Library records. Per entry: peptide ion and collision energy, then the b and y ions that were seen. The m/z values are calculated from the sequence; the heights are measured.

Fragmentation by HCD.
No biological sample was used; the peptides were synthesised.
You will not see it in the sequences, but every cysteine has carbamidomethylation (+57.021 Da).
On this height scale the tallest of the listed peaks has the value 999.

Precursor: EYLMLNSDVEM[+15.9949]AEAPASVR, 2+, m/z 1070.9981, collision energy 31
175.119 140 y1
274.187 60 y2
293.113 659 b2
361.219 120 y3
406.197 689 b3
432.257 40 y4
529.309 999 y5
537.238 180 b4
588.290 20 y11(2+)
600.346 639 y6
650.322 50 b5
729.389 210 y7
764.365 20 b6
800.426 280 y8
851.397 20 b7
947.461 210 y9
966.424 20 b8
1076.504 370 y10
1175.573 190 y11
1290.599 190 y12
1377.631 320 y13
1491.674 549 y14
1604.758 250 y15
1735.799 90 y16

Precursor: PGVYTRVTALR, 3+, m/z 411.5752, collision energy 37
155.081 290 b2
175.119 519 y1
254.150 60 b3
288.203 30 y2
358.232 30 y6(2+)
359.240 70 y3
408.756 60 y7(2+)
460.288 170 y4
490.288 190 y8(2+)
539.822 150 y9(2+)
559.356 240 y5
568.333 999 y10(2+)
979.568 50 y8

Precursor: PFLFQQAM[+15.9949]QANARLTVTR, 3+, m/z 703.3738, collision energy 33
175.119 176 y1
245.128 999 b2
276.167 24 y2
358.213 411 b3
375.235 24 y3
465.778 35 y8(2+)
476.283 47 y4
501.296 35 y9(2+)
505.281 59 b4
565.325 82 y10(2+)
589.367 35 y5
633.340 47 b5
638.843 106 y11(2+)
674.362 235 y12(2+)
738.391 329 y13(2+)
761.398 82 b6
802.420 411 y14(2+)
867.443 71 b15(2+)
875.954 635 y15(2+)
932.497 482 y16(2+)
1006.031 200 y17(2+)

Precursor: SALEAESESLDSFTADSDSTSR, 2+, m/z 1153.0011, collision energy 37
159.076 230 b2
175.119 280 y1
262.151 90 y2
272.160 330 b3
401.203 190 b4
450.231 999 y4
472.240 120 b5
565.258 190 y5
601.283 60 b6
652.290 849 y6
767.317 250 y7
838.354 220 y8
939.401 280 y9
1086.470 210 y10
1173.502 539 y11
1288.529 360 y12
1401.613 190 y13
1488.645 320 y14
1617.688 100 y15
1704.719 130 y16

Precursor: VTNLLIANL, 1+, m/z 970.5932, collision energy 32
201.123 50 b2
246.145 90 y2
315.166 639 b3
317.182 60 y3
428.250 999 b4
430.266 50 y4
541.334 729 b5
543.350 20 y5
654.419 200 b6
725.456 60 b7
839.499 30 b8

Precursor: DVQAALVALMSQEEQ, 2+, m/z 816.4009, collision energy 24
147.076 909 y1
215.103 70 b2
276.119 220 y2
343.161 150 b3
405.162 190 y3
414.198 290 b4
485.235 649 b5
533.220 170 y4
598.320 999 b6
620.252 669 y5
697.388 959 b7
751.293 659 y6
768.425 989 b8
864.377 569 y7
881.509 879 b9
935.414 959 y8
1012.550 430 b10
1034.482 320 y9
1099.582 100 b11
1147.566 180 y10
1218.604 40 y11
1356.683 90 b13
1485.725 50 b14

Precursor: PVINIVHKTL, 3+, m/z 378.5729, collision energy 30
132.102 120 y1
197.128 669 b2
233.150 80 y2
249.655 110 y4(2+)
299.190 20 y5(2+)
310.213 260 b3
355.732 20 y6(2+)
361.245 330 y3
412.753 110 y7(2+)
424.255 999 b4
451.285 50 b8(2+)
469.295 110 y8(2+)
498.303 589 y4
501.808 30 b9(2+)
518.829 40 y9(2+)
537.340 240 b5
597.372 190 y5
710.456 70 y6
824.499 280 y7
937.583 20 y8

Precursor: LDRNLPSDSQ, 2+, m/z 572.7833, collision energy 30
147.076 480 y1
229.118 30 b2
234.108 370 y2
349.135 40 y3
355.203 60 b6(2+)
385.219 40 b3
436.167 40 y4
456.233 100 b8(2+)
499.262 170 b4
499.749 80 b9(2+)
533.220 619 y5
612.346 999 b5
709.399 50 b6
796.431 160 b7
911.458 629 b8
998.490 320 b9
1031.475 30 y9

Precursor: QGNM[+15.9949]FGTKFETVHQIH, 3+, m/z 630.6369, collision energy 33
156.077 999 y1
186.087 50 b2
267.643 120 y4(2+)
269.161 170 y2
300.130 30 b3
317.177 30 y5(2+)
367.701 50 y6(2+)
397.219 100 y3
447.166 10 b4
505.756 60 y8(2+)
534.278 280 y4
569.804 40 y9(2+)
620.328 20 y10(2+)
633.347 60 y5
648.838 90 y11(2+)
722.373 80 y12(2+)
734.394 130 y6
747.346 70 b13(2+)
863.437 120 y7
881.422 10 y15(2+)
1010.505 120 y8